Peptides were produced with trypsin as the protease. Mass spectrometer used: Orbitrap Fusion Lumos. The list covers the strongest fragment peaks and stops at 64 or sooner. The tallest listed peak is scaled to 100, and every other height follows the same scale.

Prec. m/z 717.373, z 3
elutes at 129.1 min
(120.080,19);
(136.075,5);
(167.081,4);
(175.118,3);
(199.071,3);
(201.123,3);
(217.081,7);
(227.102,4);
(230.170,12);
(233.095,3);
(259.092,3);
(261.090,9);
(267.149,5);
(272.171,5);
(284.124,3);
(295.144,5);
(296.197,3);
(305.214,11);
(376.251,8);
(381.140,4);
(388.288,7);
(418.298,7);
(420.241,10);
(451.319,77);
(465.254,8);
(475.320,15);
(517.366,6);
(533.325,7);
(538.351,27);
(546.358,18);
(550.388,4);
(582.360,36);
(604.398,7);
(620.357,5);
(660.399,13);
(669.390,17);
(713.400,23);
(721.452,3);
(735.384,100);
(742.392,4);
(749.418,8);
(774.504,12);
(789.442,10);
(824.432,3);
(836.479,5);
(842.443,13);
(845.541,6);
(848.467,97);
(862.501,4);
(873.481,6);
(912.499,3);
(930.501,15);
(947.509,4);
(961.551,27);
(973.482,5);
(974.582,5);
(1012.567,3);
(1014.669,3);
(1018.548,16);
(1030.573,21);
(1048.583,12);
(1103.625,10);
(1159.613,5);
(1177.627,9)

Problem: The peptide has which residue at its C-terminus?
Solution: Lysine, written K.

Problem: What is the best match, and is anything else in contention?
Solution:
  (+304.21)-DLSDLISEMEMMK(+304.21), firm

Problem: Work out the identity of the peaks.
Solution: 199.07 [int SE-H2O], 201.12 [int LS], 217.08 [int SE], 233.10 [int EM-CO], 261.09 [int EM], 305.21 [cleaved tag], 420.24 [b_1], 451.32 [y_1], 533.33 [b_2], 582.36 [y_2], 620.36 [b_3], 713.40 [y_3], 735.38 [b_4], 824.43 [y_4-H2O], 842.44 [y_4], 848.47 [b_5], 961.55 [b_6], 973.48 [y_5], 1030.57 [b_7-H2O], 1048.58 [b_7], 1159.61 [b_8-H2O], 1177.63 [b_8]

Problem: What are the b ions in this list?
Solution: b1, b2, b3, b4, b5, b6, b7 and b8.

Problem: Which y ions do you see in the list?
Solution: y1, y2, y3, y4 and y5.

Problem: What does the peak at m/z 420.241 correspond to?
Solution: mz=420.241; ion=b_1; description=the first residue (D), charge 1+